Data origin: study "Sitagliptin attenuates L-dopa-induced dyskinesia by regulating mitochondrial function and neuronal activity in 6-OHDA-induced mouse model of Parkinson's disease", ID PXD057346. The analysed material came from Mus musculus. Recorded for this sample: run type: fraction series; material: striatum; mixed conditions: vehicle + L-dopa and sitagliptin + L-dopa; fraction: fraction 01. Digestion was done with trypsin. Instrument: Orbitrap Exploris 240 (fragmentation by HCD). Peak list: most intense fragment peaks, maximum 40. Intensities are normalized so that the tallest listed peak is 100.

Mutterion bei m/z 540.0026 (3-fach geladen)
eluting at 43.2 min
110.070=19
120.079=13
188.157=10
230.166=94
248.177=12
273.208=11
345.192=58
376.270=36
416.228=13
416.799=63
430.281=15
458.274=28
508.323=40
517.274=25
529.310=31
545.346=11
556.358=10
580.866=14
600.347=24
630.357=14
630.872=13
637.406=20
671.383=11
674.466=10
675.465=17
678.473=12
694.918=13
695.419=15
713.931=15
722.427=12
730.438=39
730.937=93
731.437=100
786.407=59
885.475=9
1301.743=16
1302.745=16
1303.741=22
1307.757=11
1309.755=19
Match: [TMT6plex]-DLAAADVK[TMT6plex]K[TMT6plex] (99%)
Chemical formula: C64[13C]12H131N14[15N]3O20
Share of listed intensity explained: 45%
Cleavages seen: 8 of 8
From protein: Synaptotagmin-like protein 2 (Sytl2, Q99N50)
Taxon: Mus musculus
Fragment assignments:
230.17  whole tag
345.19  b1
376.27  y1
416.80  y3++
430.28  a2
458.27  b2
529.31  b3
545.35  y6++
580.87  y7++
600.35  b4
637.41  y8++
671.38  b5
786.41  b6
885.48  b7